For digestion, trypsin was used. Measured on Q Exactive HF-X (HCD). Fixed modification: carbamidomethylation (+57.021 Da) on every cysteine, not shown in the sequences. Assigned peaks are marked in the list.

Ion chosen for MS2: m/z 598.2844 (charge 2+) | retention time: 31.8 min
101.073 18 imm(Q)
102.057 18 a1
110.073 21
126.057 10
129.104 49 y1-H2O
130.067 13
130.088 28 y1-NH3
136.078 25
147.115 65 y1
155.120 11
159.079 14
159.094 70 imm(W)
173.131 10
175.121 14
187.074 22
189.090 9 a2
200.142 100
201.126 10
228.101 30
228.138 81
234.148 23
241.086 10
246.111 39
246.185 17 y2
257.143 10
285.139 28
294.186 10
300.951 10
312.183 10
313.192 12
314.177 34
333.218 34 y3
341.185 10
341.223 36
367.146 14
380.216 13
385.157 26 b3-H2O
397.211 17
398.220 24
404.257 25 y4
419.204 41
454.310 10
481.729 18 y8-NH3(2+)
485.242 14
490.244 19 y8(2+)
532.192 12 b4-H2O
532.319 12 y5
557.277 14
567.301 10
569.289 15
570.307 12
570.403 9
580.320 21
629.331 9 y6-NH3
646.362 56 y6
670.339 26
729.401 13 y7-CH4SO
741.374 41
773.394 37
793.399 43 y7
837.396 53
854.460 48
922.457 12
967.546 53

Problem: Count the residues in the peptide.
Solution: A total of 10 residues.

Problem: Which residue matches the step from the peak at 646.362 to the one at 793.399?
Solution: Delta = 147.037; match: methionine (M) with oxidation (residue mass 147.035).

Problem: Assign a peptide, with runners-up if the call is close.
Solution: ESWM[+15.9949]NQASVK (99%)

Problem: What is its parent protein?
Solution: Probable cadmium-transporting ATPase (cadA, A0A1D2K928, Brochothrix thermosphacta), residues 407 to 416.

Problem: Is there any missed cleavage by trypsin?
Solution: No.

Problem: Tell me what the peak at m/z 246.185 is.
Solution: m/z 246.185 = y2; the last 2 residues (VK), charge 1+.